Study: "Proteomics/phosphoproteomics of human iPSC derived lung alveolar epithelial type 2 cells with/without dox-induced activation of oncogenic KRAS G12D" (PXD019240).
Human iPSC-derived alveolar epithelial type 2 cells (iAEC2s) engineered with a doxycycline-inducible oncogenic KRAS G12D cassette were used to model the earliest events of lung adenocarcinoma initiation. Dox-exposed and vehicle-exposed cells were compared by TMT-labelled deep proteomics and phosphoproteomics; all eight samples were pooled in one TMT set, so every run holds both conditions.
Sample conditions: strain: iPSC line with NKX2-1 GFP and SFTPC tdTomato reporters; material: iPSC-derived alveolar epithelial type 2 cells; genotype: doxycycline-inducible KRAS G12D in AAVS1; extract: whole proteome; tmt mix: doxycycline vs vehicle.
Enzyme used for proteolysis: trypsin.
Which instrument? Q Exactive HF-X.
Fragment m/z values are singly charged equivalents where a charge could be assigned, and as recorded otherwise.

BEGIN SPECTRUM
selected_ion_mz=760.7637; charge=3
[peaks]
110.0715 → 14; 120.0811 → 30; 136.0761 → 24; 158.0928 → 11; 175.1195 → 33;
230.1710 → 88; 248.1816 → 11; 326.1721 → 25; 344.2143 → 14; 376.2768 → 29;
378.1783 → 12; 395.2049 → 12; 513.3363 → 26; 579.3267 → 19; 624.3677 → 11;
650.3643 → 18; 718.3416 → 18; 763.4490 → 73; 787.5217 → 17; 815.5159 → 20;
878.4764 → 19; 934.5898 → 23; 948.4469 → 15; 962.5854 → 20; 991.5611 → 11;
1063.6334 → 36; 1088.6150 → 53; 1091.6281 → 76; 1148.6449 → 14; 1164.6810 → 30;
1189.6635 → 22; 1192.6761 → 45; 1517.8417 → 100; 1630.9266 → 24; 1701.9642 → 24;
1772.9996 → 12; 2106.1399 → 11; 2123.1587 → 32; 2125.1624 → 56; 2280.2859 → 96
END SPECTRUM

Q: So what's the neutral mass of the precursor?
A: 2279.269 Da, which is the difference m/z − 1.00728 multiplied by 3.

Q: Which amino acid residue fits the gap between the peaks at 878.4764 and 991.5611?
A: Measured gap 113.0847 versus residue mass 113.0841: a match to leucine or isoleucine (L/I).

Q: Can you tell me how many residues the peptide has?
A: The peptide is 16 residues long.

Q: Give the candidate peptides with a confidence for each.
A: {"[TMT6plex]-NNK[TMT6plex]FETPLDLAALYGR": "99%"}

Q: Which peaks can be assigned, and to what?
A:
120.0811,immonium F
136.0761,immonium Y
158.0928,y1-17
175.1195,y1
230.1710,intact tag
326.1721,int PLD
344.2143,b1
378.1783,y3-17
395.2049,y3
579.3267,y5
650.3643,y6
763.4490,y7
787.5217,a3
815.5159,b3
878.4764,y8
934.5898,a4
962.5854,b4
991.5611,y9
1063.6334,a5
1088.6150,y10
1091.6281,b5
1164.6810,a6
1189.6635,y11
1192.6761,b6
1517.8417,b9
1630.9266,b10
1701.9642,b11
1772.9996,b12
2280.2859,precursor

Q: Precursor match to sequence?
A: The theoretical value, m/z 760.7633, yields a relative error of +0.6 ppm.